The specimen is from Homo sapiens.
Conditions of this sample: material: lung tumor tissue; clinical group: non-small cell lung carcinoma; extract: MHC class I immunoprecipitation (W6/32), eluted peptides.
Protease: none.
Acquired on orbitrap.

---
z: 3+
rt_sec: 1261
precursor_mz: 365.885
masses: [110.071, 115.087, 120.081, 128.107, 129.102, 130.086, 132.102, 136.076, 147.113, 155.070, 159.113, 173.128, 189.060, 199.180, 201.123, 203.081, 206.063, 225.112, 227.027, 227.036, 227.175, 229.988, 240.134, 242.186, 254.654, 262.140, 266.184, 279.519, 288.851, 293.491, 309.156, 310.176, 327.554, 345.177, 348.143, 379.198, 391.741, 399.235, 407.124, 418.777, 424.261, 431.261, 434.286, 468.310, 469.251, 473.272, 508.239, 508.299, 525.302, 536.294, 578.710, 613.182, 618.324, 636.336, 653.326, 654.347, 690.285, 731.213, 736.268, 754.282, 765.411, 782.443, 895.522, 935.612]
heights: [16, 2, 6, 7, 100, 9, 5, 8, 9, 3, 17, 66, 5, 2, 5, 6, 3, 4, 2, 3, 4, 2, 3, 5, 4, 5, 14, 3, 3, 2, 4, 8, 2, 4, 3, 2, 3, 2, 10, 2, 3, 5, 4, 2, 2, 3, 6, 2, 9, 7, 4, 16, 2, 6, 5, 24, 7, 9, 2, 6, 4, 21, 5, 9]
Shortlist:
#1 SILKESKYK | good
Modifications: none
Formula: C50H86N12O15
Explained intensity: 55%
Organism: Homo sapiens
Matched peaks: 129.102 is y1-H2O | 173.128 is a2 | 654.347 is y5 | 782.443 is y6 | 147.113 is y1 | 525.302 is y4 | 130.086 is y1-NH3 | 136.076 is imm(Y) | 310.176 is y2 | 508.239 is internal-ESKY | 636.336 is y5-H2O | 895.522 is y7 | 201.123 is b2 | 765.411 is y6-NH3 | 345.177 is internal-KES | 473.272 is internal-KESK | 379.198 is internal-SKY